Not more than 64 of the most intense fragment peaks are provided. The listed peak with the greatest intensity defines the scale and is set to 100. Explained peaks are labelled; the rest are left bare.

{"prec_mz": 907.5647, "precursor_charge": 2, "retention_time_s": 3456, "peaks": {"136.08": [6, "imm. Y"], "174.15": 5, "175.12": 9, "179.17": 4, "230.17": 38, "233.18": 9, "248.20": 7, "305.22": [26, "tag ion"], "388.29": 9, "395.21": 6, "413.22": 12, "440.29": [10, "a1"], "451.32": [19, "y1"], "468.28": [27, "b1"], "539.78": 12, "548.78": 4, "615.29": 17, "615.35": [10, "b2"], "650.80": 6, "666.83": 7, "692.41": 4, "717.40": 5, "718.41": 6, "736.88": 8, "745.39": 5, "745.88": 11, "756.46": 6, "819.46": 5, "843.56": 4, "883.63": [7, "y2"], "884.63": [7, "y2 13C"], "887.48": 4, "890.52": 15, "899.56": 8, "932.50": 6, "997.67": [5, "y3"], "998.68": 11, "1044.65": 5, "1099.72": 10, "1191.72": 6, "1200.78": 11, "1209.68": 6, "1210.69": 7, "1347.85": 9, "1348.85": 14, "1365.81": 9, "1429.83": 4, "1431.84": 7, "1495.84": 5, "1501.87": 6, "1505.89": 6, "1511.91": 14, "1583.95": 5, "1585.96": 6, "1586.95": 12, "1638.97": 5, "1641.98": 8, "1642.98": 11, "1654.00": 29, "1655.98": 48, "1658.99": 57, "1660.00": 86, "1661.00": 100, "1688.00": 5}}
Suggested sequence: [+304.2071]-YFTTNK[+304.2071]K[+304.2071]
Confidence: probable
Also possible: none found
Elemental formula: C66[13C]21H139N13[15N]6O21
Calculated mass: 1813.0920 Da
Explained intensity: 14%
Bond coverage: 5 of 6
Protein: AP-2 complex subunit beta (Ap2b1, Q9DBG3)
Position in protein: 6-12
Protein's organism: Mus musculus
Stretches of unproven order: none

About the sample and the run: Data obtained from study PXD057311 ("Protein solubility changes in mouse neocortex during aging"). The specimen is from Mus musculus. Conditions of this sample: run type: fraction series; material: neocortex; fraction: basic pH fraction 42. Enzymatic digestion was performed using trypsin. Note that the data were acquired on Orbitrap Exploris 480 with HCD fragmentation.